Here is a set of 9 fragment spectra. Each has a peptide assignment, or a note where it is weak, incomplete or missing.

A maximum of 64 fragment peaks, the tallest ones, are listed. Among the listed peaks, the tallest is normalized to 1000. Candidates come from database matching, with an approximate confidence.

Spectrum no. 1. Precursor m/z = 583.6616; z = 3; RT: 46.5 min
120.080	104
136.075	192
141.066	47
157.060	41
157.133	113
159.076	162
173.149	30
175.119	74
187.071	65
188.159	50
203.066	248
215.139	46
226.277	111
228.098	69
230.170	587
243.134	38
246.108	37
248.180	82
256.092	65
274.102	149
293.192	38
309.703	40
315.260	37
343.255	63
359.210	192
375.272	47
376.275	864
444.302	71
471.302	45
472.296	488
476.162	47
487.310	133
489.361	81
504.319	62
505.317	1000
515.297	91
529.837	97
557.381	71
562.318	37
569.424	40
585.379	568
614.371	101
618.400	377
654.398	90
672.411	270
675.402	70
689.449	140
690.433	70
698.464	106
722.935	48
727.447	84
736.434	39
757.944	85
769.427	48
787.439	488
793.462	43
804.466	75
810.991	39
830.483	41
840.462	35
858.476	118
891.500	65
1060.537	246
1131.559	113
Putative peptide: none found

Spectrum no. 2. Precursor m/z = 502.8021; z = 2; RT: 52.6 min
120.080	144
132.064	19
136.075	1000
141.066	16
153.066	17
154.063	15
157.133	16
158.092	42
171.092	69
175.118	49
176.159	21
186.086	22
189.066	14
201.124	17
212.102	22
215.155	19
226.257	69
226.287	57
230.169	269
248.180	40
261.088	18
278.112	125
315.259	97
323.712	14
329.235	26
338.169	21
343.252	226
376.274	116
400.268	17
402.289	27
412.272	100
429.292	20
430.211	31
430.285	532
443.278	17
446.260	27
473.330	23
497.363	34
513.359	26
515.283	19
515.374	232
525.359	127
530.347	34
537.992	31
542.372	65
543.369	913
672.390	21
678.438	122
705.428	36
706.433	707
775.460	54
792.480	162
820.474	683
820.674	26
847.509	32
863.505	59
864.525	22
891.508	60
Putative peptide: unassigned

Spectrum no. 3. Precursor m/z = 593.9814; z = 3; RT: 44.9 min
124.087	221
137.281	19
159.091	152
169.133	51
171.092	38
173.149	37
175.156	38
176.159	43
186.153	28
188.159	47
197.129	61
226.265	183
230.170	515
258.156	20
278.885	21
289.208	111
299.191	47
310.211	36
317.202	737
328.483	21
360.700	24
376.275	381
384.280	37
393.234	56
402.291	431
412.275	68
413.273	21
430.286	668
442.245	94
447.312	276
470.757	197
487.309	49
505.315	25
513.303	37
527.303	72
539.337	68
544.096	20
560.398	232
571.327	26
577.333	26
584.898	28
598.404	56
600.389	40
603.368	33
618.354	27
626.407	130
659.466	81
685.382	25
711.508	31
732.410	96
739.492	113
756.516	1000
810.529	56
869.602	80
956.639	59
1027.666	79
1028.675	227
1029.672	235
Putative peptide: no confident match

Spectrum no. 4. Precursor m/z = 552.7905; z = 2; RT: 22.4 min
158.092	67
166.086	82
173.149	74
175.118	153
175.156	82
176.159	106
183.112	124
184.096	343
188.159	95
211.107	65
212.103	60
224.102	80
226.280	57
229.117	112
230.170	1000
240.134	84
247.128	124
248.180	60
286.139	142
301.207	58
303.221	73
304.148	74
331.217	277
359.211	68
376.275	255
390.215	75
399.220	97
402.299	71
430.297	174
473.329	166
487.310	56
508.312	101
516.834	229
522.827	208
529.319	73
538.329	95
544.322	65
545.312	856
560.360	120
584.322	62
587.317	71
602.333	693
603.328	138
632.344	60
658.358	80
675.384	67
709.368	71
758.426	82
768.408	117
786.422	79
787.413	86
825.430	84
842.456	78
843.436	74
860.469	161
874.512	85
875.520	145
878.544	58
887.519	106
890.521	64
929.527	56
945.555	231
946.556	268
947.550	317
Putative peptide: no confident match

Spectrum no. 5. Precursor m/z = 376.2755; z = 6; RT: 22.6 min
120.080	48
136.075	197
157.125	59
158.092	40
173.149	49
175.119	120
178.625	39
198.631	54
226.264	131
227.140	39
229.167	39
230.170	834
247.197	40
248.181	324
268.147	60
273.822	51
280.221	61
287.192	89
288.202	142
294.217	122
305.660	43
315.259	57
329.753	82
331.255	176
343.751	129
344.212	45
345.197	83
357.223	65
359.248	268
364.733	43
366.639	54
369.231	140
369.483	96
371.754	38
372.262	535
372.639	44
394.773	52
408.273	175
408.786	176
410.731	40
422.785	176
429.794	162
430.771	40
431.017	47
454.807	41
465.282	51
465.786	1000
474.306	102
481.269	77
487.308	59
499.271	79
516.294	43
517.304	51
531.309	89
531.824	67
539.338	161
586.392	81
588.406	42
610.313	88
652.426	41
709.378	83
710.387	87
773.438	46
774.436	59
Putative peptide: none found

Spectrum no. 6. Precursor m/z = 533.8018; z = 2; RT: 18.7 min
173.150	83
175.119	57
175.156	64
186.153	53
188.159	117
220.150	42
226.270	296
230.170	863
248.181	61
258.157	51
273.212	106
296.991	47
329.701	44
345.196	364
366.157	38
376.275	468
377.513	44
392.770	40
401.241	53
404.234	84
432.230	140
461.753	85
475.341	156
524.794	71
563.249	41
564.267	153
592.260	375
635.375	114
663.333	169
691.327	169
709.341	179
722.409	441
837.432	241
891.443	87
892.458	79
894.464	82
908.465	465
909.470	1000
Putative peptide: no reliable match

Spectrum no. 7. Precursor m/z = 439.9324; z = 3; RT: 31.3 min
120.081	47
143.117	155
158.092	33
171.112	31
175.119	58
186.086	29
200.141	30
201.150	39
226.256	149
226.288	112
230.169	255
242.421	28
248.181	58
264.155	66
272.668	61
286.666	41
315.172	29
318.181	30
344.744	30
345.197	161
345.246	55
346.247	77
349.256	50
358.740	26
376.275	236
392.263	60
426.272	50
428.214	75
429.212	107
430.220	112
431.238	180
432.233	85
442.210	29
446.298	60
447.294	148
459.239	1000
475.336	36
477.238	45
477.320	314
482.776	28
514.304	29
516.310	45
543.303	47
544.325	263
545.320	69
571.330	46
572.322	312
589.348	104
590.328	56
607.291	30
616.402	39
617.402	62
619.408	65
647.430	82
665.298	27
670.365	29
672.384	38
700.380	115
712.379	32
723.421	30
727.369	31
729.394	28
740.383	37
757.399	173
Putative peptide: no reliable match

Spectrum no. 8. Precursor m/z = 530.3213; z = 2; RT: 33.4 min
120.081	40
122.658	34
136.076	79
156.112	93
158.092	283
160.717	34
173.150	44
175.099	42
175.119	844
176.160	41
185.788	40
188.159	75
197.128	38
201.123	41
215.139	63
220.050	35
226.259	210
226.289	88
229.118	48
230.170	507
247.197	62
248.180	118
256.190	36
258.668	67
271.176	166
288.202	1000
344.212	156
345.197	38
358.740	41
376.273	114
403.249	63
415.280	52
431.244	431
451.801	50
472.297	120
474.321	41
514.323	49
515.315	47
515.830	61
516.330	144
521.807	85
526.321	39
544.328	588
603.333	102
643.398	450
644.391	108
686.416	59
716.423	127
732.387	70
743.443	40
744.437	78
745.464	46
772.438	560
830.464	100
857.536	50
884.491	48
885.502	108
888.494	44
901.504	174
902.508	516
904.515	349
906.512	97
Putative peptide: [TMT6plex]-NSIVELR
Estimated confidence: 0.75
Runners-up: nothing close
What each peak is: 158.09 y1-NH3, 175.12 y1, 201.12 SI internal, 229.12 VE internal, 230.17 tag ion, 271.18 y2-NH3, 288.20 y2, 344.21 b1, 403.25 a2, 431.24 b2, 516.33 a3, 521.81 parent-NH3++, 526.32 b3-H2O, 544.33 b3, 643.40 b4, 716.42 y6, 772.44 b5

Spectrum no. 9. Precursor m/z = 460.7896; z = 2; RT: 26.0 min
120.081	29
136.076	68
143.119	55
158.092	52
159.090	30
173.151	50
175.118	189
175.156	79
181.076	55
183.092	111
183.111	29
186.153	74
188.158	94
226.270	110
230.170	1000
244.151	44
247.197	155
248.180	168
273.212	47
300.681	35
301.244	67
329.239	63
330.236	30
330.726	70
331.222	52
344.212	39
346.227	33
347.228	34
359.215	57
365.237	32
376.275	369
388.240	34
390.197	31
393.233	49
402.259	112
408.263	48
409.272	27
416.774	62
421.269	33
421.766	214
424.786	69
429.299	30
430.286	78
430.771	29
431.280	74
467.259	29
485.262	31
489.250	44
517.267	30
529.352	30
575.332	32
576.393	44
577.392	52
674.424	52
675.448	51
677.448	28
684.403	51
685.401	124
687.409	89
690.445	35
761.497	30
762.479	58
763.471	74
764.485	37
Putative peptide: no reliable match

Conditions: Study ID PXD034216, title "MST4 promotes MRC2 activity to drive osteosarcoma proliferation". In terms of species, the sample is from Homo sapiens. Sample details: strain: SaOS-2; material: osteosarcoma cells; tmt mix: MST4 overexpression and empty vector control, three replicates each. Proteolytic enzyme: trypsin. Instrument: Orbitrap Fusion, HCD.